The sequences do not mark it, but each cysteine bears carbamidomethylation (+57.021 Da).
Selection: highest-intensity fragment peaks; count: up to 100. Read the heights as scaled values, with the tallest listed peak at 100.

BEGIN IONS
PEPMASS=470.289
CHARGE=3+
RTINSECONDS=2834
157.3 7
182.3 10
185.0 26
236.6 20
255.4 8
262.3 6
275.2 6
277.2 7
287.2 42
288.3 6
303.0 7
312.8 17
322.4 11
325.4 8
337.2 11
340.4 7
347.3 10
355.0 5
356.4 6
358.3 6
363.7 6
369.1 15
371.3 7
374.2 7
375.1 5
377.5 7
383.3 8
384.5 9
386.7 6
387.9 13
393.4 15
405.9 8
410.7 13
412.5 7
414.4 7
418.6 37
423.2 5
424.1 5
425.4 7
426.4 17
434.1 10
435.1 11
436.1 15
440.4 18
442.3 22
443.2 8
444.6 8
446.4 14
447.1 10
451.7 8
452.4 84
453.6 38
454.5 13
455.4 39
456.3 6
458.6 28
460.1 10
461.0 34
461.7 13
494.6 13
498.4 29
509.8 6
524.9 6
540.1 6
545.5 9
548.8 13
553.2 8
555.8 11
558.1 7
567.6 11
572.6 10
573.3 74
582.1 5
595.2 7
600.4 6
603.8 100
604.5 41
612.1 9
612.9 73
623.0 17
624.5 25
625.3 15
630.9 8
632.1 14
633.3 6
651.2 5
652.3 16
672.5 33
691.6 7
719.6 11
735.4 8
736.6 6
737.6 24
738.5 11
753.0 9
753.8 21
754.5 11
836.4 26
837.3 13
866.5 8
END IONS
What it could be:
1. ALGATPILVTPLSR (0.99)
Chemical formula: C64H113N17O18; Explained intensity: 26%; Order taken from the database: A1-L2, G3-A4, P6-I7, T10-L12, S13-R14
Labelled peaks:
262.3: y2
287.2: y5++
312.8: b7++
393.4: y7++
414.4: b5
418.6: b9++
498.4: y9++
548.8: y10++
573.3: y5
612.9: y12++
624.5: b7
672.5: y6
836.4: b9
837.3: b9 isotope

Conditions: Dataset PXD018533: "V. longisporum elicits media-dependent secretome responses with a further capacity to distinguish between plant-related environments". Organism: Verticillium longisporum. Proteins were cut into peptides with trypsin. Acquisition details: instrument LTQ Orbitrap Velos, fragmentation CID. Fragments were measured at unit resolution, so match them within 0.5 m/z.